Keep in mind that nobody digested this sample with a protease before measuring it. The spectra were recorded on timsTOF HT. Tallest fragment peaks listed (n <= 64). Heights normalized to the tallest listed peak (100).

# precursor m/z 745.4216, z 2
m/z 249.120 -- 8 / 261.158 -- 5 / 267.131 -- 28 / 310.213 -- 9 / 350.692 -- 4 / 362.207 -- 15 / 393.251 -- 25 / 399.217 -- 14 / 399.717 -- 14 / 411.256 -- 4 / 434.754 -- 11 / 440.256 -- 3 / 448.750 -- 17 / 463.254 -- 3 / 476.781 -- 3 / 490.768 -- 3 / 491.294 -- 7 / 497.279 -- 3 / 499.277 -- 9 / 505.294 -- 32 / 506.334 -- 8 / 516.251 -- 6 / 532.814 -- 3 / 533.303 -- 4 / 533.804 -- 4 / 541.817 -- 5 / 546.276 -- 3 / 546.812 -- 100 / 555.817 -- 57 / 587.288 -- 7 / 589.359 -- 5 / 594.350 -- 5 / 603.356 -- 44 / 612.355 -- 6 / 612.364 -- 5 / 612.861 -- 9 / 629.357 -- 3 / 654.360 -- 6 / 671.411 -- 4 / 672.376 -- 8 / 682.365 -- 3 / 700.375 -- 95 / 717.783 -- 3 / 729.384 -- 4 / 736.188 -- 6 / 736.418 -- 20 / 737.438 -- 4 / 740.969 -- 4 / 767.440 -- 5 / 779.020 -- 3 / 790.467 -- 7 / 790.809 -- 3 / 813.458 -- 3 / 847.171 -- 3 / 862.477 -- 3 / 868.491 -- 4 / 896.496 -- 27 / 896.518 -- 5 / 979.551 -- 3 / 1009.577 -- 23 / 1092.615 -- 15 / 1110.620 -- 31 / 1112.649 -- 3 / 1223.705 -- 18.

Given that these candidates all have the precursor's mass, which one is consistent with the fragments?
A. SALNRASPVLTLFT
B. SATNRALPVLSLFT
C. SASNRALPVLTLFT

C, sequence SASNRALPVLTLFT. Matched b and y ion counts: 14 for A, 5 for B and 16 for C.

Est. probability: 0.99
Interpreted peaks:
249.120 y2-H2O
261.158 internal LF
267.131 y2
310.213 internal LPV
350.692 b7 2+
362.207 y3-H2O
399.217 b8 2+
399.717 b8 2+ isotope
411.256 internal PVLT
448.750 b9 2+
463.254 y4-H2O
505.294 b10 2+
516.251 b5
546.812 b11-H2O 2+
555.817 b11 2+
587.288 b6
594.350 y5
603.356 b12-H2O 2+
612.355 b12 2+
612.861 b12 2+ isotope
671.411 internal PVLTLF
672.376 a7
682.365 b7-H2O
700.375 b7
736.418 parent-H2O 2+
790.467 y7
896.496 b9
1009.577 b10
1092.615 b11-H2O
1110.620 b11
1223.705 b12